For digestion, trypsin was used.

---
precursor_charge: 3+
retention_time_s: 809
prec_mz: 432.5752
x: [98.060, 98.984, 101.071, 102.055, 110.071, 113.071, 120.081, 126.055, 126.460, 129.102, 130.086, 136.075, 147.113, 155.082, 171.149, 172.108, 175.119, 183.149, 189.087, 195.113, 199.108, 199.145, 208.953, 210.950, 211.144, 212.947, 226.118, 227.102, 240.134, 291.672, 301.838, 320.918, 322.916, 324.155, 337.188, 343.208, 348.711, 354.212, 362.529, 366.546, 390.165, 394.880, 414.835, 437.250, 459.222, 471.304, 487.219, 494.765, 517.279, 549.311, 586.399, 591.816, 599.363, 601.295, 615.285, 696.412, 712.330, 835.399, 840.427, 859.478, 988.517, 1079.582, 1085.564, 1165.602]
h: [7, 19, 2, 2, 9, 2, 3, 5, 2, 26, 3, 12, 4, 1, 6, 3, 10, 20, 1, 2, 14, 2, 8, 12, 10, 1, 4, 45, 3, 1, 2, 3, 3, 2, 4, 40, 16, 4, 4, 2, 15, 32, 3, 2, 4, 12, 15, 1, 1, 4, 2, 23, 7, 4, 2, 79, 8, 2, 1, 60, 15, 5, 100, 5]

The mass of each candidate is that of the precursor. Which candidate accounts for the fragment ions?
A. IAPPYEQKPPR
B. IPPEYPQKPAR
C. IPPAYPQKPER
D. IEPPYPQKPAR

B fits best. The b and y ions that match come to 2 for A, 13 for B, 6 for C and 9 for D.

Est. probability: 99%
Annotation: y1 (175.119), y3 (343.208), y3^2 (172.108), y4 (471.304), y5 (599.363), y6 (696.412), y6^2 (348.711), y7 (859.478), y8 (988.517), y8^2 (494.765), y9 (1085.564), y9^3 (362.529), y10^2 (591.816), y10^3 (394.880), b2 (211.144), y5-NH3^2 (291.672), y10-NH3 (1165.602), a2 (183.149), internal PP (195.113), internal PE-CO (199.108), internal PQ (226.118), internal PE (227.102), internal PPE (324.155), internal PQK (354.212), internal PEY (390.165), internal PPEY (487.219), internal YPQK (517.279), internal PPEYPQ (712.330), imm Q (101.071), imm E (102.055), imm Y (136.075)